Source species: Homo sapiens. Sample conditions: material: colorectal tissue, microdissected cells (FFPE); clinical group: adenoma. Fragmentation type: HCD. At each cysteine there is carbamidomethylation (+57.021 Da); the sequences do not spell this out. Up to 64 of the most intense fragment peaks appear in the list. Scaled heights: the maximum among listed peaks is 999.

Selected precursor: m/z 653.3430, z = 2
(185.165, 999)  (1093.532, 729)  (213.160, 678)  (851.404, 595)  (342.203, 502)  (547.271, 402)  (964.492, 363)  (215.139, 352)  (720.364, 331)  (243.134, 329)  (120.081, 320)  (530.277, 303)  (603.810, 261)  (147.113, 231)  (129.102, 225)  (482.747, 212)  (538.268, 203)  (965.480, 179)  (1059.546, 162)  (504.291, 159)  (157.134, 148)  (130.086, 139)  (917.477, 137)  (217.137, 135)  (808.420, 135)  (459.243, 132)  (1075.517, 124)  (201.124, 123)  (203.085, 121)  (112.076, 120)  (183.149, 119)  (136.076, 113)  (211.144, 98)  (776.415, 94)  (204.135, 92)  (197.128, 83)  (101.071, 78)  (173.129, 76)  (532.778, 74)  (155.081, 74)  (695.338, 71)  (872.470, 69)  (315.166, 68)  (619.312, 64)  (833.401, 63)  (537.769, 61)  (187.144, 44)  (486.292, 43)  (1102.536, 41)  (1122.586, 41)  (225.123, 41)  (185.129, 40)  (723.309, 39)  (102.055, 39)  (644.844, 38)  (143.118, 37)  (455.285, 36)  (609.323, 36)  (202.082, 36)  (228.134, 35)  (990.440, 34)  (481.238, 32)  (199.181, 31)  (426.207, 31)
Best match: VIEIMTDRGSGK - high
Modifications: none; Molecular formula: C54H96N16O19S; Monoisotopic mass: 1304.6758 Da; Precursor neutral mass: 1304.671 Da; Residues the ladder does not order: R8-S10
Assignments: imm(E) (102.06), y1-H2O (129.10), y1-NH3 (130.09), y1 (147.11), a2 (185.17), int GSG (202.08), y2 (204.14), b2 (213.16), int IE-CO (215.14), int IE-H2O (225.12), int IE (243.13), b3 (342.20), y8 2+ (426.21), b4 (455.29), y9 2+ (482.75), y5 (504.29), y10-H2O 2+ (538.27), y10 2+ (547.27), y11 2+ (603.81), y6 (619.31), y7 (720.36), y8-H2O (833.40), y8 (851.40), y9 (964.49), y10-H2O (1075.52), y10 (1093.53)